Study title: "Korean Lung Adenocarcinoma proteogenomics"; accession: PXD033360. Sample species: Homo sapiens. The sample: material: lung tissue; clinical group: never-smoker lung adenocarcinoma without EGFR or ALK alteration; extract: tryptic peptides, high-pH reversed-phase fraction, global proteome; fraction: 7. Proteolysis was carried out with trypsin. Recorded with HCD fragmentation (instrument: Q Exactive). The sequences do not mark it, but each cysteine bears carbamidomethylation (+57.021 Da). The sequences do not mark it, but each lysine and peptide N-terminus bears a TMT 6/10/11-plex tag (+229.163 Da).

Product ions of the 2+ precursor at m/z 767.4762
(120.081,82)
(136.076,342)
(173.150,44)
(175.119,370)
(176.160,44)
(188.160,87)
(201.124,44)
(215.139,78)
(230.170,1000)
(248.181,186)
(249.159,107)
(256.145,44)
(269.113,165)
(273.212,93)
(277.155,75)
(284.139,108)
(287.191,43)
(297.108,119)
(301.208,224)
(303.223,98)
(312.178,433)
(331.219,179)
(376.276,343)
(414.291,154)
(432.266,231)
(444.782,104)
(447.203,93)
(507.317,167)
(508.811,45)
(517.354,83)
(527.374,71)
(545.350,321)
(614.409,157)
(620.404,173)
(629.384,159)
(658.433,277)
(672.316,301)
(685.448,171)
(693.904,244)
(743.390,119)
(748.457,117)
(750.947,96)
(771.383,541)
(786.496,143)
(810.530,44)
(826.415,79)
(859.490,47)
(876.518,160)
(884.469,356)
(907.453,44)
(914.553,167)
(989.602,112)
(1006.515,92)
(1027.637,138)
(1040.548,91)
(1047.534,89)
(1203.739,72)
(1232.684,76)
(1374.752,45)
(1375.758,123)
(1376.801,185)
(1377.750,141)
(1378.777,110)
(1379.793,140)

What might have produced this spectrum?
TTLLQQLMK
Confidence in the match: 99%

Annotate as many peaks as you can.
* 230.170 = cleaved tag
* 303.223 = a1+
* 331.219 = b1+
* 376.276 = y1+
* 432.266 = b2+
* 507.317 = y2+
* 517.354 = a3+
* 545.350 = b3+
* 620.404 = y3+
* 658.433 = b4+
* 748.457 = y4+
* 786.496 = b5+
* 859.490 = y5-NH3+
* 876.518 = y5+
* 914.553 = b6+
* 989.602 = y6+
* 1027.637 = b7+
* 1203.739 = y8+
Probably co-isolated: ALLSAPWYLNR, charge 2, m/z 766.94; its peaks: y1+ 175.119, b2+ 414.291, b3+ 527.374, b4+ 614.409, b5+ 685.448, y8+ 1006.515, y10+ 1232.684